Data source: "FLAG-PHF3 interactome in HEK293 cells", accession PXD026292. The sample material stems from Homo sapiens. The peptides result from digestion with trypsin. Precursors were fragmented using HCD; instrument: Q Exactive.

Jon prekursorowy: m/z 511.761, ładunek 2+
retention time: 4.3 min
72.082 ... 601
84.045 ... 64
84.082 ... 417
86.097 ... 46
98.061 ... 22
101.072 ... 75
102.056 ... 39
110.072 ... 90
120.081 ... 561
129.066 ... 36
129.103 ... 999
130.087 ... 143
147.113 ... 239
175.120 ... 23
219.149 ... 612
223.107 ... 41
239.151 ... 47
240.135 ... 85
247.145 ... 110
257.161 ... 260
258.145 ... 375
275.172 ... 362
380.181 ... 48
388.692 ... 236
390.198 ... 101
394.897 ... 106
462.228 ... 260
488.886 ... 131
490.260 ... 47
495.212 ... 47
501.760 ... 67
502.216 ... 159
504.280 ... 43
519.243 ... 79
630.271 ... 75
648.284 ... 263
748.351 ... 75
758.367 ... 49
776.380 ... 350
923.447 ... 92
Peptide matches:
1) VFKEEN[Deamidated]QK (prob. 99%)
Formula: C45H71N11O16 | Theoretical neutral mass: 1021.5080 Da | Matched intensity: 89% | Cleavages seen: 7 of 7 | Protein: Bcl-2-associated transcription factor 1 (BCLAF1, Q9NYF8) | Residues: 674-681 | Precursor neutral mass: 1021.507 Da
Peak labels: y1-H2O at 129.10 | a2 at 219.15 | immonium V at 72.08 | immonium F at 120.08 | immonium K-NH3 at 84.08 | y2-NH3 at 258.15 | y2 at 275.17 | y6 at 776.38 | y5 at 648.28 | y2-H2O at 257.16 | y7^2 at 462.23 | y1 at 147.11 | y6^2 at 388.69 | y4-NH3 at 502.22 | y1-NH3 at 130.09 | b2 at 247.15 | y3 at 390.20 | y7 at 923.45 | y4 at 519.24 | b6 at 748.35 | immonium Q at 101.07 | y5-H2O at 630.27 | immonium E-H2O at 84.05 | y6-H2O at 758.37 | y6-NH3^2 at 380.18 | b4 at 504.28 | immonium E at 102.06